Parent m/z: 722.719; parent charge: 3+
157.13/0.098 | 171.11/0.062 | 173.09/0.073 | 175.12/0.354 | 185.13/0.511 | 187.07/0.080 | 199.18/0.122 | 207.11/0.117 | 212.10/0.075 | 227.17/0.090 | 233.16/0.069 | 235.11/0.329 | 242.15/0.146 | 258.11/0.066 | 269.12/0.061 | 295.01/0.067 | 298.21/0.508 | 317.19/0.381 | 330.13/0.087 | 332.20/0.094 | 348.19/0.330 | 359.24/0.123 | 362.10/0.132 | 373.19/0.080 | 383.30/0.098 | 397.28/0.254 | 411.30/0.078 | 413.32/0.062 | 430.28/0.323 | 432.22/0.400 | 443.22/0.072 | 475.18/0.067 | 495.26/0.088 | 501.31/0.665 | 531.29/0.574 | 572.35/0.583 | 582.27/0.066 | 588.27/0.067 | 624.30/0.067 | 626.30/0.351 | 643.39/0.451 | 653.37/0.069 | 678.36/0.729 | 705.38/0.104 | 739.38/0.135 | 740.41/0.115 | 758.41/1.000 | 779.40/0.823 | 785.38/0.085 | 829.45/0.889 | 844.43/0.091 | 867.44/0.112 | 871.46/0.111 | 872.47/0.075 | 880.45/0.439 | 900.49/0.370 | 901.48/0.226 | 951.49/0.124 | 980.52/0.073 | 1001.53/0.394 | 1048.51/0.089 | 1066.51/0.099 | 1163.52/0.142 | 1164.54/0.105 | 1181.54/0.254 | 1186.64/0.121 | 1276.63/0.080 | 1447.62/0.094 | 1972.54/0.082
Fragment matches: 157.13 int(AL-CO) | 171.11 int(IG) | 173.09 int(TA) | 175.12 y1 | 185.13 int(AL) | 187.07 int(AD) | 207.11 a2 | 235.11 b2 | 242.15 int(IQ) | 258.11 int(AAD) | 332.20 int(ALF) | 348.19 b3 | 359.24 y3 | 373.19 int(MIQ) | 430.28 y4 | 495.26 b4 | 501.31 y5 | 572.35 y6 | 626.30 b5 | 643.39 y7 | 705.38 y15-H2O²⁺ | 739.38 b6 | 740.41 y8-H2O | 758.41 y8 | 829.45 y9 | 867.44 b7 | 900.49 y10 | 980.52 b8 | 1001.53 y11
Putative peptide: YALFMIQIGQTAADAAAAALR
ID confidence: high
Not ruled out: n/a
Chemical formula: C97H156N26O28S
Matched intensity: 53%
Cleavages seen: 17 of 20
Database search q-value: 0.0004
From protein: Uncharacterized protein (NEMVEDRAFT_v1g160405, A7RM62)
Protein positions: 248-268
Protein's organism: Nematostella vectensis
Order not shown by the fragments: Y1-A2, G9-Q10, A19-L20

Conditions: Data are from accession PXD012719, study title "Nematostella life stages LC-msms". Sample origin: Nematostella vectensis. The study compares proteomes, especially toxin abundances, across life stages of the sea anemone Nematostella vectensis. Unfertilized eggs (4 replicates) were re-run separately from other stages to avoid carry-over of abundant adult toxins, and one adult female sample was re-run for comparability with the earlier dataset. Protease used: trypsin. Run on Q Exactive. These are deconvoluted peaks, so an ion of higher charge, the precursor included, can appear at its 1+ m/z.